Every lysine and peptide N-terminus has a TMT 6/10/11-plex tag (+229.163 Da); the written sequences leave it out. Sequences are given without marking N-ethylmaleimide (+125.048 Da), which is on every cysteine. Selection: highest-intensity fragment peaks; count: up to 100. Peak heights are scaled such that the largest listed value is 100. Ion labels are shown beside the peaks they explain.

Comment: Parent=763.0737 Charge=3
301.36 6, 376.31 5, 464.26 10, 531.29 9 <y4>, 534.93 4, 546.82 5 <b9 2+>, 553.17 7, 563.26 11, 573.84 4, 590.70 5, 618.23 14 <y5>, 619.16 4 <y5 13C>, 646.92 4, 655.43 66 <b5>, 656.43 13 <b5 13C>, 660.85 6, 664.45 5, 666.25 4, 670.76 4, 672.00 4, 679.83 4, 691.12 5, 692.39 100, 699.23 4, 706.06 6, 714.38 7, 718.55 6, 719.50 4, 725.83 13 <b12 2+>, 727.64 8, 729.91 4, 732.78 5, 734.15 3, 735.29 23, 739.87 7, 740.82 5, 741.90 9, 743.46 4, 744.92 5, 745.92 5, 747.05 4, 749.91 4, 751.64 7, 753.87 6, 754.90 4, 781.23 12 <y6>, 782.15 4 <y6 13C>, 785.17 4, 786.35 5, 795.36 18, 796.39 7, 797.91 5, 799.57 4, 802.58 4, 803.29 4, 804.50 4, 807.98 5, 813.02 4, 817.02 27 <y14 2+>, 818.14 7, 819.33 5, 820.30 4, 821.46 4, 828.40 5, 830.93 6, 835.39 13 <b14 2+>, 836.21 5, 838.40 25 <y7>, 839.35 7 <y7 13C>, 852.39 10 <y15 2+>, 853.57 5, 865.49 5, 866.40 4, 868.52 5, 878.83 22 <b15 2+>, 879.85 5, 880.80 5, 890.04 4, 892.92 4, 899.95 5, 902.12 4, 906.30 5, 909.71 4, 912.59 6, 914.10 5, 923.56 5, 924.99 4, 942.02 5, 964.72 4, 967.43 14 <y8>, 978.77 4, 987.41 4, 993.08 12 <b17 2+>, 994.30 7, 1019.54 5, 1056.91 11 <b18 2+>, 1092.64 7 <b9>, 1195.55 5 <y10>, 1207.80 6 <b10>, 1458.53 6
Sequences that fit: {"LAIGAPPGWDLEGYSDIQR": "99%"}
Mods: only the fixed ones
Monoisotopic mass: 2286.1847 Da
Error: +6.3 ppm
Matched intensity: 36%
Measured neutral mass: 2286.199 Da
Order not fixed by the main ion series: L1-G4, P6-W9, D16-I17

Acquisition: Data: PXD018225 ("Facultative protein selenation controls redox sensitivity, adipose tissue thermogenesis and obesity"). The sample was obtained from Mus musculus. The protease here was trypsin. The peptide ions were fragmented by CID; the mass spectrometer was LTQ Orbitrap Velos. Fragment m/z values are accurate only to about 0.5.